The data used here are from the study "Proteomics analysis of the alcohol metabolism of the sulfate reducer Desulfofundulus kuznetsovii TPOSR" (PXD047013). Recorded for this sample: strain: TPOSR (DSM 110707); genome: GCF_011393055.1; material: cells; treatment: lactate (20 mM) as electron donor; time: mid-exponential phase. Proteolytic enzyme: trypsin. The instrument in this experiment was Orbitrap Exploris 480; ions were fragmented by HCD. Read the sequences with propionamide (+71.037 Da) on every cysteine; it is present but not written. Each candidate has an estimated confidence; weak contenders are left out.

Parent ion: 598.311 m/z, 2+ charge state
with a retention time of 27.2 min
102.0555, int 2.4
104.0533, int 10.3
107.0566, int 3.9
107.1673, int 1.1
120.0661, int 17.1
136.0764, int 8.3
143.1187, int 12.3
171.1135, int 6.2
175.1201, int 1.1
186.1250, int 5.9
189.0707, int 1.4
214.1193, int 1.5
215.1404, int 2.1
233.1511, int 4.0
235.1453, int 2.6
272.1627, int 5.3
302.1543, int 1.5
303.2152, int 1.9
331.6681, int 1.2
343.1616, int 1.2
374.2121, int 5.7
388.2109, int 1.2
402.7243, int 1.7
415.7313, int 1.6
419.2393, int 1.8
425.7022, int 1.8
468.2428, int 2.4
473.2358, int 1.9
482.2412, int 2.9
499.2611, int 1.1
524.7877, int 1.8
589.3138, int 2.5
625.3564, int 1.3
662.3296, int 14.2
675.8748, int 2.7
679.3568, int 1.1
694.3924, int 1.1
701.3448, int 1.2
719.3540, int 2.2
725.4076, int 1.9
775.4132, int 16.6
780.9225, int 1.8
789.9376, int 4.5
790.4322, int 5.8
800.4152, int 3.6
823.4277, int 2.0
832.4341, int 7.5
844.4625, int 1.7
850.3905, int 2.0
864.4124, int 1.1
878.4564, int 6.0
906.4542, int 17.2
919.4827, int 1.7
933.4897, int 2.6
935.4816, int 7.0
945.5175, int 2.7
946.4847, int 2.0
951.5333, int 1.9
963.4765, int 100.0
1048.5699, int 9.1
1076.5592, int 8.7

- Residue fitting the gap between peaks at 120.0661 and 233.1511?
  It works out to 113.0850, which fits leucine or isoleucine (L/I) (residue mass 113.0841).

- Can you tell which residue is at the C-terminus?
  T (threonine).

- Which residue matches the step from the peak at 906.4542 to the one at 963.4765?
  Delta = 57.0223; match: glycine (G) (residue mass 57.0215).

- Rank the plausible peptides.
  YVRQDLMGIT
ID confidence: 99%

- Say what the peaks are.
  102.0555 [y1-H2O+] | 104.0533 [M immonium] | 120.0661 [y1+] | 136.0764 [Y immonium] | 143.1187 [internal GI-CO] | 171.1135 [internal GI] | 189.0707 [internal MG] | 215.1404 [y2-H2O+] | 233.1511 [y2+] | 235.1453 [a2+] | 272.1627 [y3-H2O+] | 302.1543 [internal LMG] | 331.6681 [b5++] | 388.2109 [b6++] | 419.2393 [b3+] | 473.2358 [b8-H2O++] | 482.2412 [b8++] | 499.2611 [internal VRQD] | 589.3138 [precursor-H2O++] | 662.3296 [b5+] | 775.4132 [b6+] | 878.4564 [a7+] | 906.4542 [b7+] | 933.4897 [y8+] | 935.4816 [a8+] | 963.4765 [b8+] | 1048.5699 [a9+] | 1076.5592 [b9+]

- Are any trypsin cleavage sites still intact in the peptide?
  Missed cleavage count: 1; located after R3.